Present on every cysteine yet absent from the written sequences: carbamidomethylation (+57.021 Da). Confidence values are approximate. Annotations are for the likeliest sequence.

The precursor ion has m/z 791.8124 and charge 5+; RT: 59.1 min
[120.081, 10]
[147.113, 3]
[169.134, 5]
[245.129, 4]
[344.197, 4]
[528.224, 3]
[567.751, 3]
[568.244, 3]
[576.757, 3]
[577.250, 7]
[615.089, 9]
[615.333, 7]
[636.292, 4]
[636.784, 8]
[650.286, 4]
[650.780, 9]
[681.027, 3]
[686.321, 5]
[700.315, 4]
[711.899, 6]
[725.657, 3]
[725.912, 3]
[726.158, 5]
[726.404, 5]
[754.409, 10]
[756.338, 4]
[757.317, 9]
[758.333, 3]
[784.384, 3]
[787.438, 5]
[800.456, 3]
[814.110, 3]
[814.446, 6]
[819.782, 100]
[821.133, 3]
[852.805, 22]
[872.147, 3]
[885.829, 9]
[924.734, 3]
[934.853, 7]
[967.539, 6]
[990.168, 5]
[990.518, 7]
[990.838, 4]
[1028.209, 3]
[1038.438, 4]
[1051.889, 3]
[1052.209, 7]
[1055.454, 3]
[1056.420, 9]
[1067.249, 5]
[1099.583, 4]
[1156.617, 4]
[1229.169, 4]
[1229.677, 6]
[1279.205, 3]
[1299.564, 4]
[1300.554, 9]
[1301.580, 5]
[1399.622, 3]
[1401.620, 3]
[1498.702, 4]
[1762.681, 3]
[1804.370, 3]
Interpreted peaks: 147.113 -> y1+, 754.409 -> y21+++, 787.438 -> y22+++, 1229.169 -> y23++, 819.782 -> y23+++, 852.805 -> y24+++, 885.829 -> y25+++, 934.853 -> y26+++, 757.317 -> b6+, 1056.420 -> b9+, 577.250 -> b10++, 1300.554 -> b11+, 650.780 -> b11++, 1399.622 -> b12+, 700.315 -> b12++, 1498.702 -> b13+, 568.244 -> b10-H2O++, 245.129 -> internal PF, 344.197 -> internal PFV, 120.081 -> imm F, 1229.677 -> y23++ 13C
Candidate sequences:
1. FN[+0.9840]DEHIPDSPFVVPVASLSDDARRLTVTSLQETGLK [85%]
Mods: deamidation on N2
Elemental formula: C174H276N46O59
Explained intensity: 57%
Taxon: Homo sapiens
Precursor neutral mass: 3954.026 Da
Stretches of unproven order: F1-I6, P7-S9, A16-L35

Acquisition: The analysed material came from Homo sapiens. Protease used: trypsin. Fragmented using HCD.